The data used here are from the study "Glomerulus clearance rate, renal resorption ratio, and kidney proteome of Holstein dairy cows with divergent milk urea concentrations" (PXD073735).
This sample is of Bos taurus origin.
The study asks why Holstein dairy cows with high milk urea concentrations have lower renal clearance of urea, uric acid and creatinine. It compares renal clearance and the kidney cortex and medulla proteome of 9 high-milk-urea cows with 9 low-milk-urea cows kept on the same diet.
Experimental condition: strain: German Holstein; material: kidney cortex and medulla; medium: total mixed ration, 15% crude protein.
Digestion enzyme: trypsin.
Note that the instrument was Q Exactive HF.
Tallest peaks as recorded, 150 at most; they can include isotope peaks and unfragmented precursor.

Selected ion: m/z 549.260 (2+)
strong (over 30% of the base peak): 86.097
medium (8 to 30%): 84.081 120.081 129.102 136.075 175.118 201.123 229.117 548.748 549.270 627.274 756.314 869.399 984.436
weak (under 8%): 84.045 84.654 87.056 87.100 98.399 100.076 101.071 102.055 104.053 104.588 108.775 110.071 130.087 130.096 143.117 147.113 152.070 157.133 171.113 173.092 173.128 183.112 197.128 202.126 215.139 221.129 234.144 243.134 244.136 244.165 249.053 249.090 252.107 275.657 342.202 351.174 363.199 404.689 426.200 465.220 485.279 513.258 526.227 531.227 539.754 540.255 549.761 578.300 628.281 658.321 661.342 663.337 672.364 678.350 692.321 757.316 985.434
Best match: LDLETM(diox)STR
Confidence in the match: high, 90%
PTMs: dioxidation on M6 | Monoisotopic mass: 1096.5070 Da | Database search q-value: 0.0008 | Precursor neutral mass: 1096.505 Da | Residues whose order the peaks leave open: S7-T8
Assignments:
imm(L/I): 86.10
y_5: 627.27
y_6: 756.31
b_2: 229.12
a_2: 201.12
y_7: 869.40
y_8: 984.44
y_1: 175.12
y_6 13C: 757.32
imm(E-18): 84.05
LE-28 internal: 215.14
imm(L/I) 13C: 87.10
y_5 13C: 628.28
LE internal: 243.13
y_7-18^2+: 426.20
imm(E): 102.06
y_8 13C: 985.43
y_3: 363.20
y_4: 526.23
b_3: 342.20
imm(M): 104.05
a_2 13C: 202.13
LE internal 13C: 244.14